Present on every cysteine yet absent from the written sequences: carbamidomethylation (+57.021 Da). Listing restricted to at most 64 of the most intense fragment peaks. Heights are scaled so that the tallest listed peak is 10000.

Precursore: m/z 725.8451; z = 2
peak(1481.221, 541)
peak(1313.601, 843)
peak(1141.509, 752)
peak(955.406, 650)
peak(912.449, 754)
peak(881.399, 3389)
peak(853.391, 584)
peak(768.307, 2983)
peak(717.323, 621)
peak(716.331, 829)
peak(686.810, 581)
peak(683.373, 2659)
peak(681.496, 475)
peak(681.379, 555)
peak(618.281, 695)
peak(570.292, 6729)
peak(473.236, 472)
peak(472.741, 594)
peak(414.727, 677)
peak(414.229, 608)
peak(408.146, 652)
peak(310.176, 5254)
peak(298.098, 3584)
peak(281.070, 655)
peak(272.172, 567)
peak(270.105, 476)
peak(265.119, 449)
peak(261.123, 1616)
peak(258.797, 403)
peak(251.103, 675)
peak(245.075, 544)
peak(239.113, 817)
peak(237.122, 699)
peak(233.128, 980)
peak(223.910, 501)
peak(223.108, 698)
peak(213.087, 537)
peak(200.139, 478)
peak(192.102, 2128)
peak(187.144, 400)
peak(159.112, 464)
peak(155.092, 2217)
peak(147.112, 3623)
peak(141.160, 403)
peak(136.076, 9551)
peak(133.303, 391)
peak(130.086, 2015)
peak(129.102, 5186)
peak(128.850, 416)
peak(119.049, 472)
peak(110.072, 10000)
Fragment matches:
147.112: y1
310.176: y2
473.236: y3
570.292: y4
683.373: y5
912.449: y7
1313.601: y10
298.098: b2
768.307: b6
881.399: b7
1141.509: b9
129.102: y1-H2O
130.086: y1-NH3
408.146: b3-H2O
270.105: a2
853.391: a7
717.323: parent-NH3++
233.128: int. PY-CO
261.123: int. PY
110.072: immonium H
136.076: immonium Y
Sequence: HCQINDLPYYK, 0.99
PTMs: only the fixed ones; Chemical formula: C65H95N17O19S; Error: +3.1 ppm; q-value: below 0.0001; Protein match: Methyltransferase domain-containing protein (TRIADDRAFT_56139, B3RXA4); Order not fixed by the main ion series: Q3-I4, N5-D6

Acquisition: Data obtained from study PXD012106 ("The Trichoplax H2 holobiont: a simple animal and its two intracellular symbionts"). Species: Trichoplax sp. H2. Sample details: material: whole animals. Digested with trypsin. Spectra were recorded on Q Exactive using HCD fragmentation.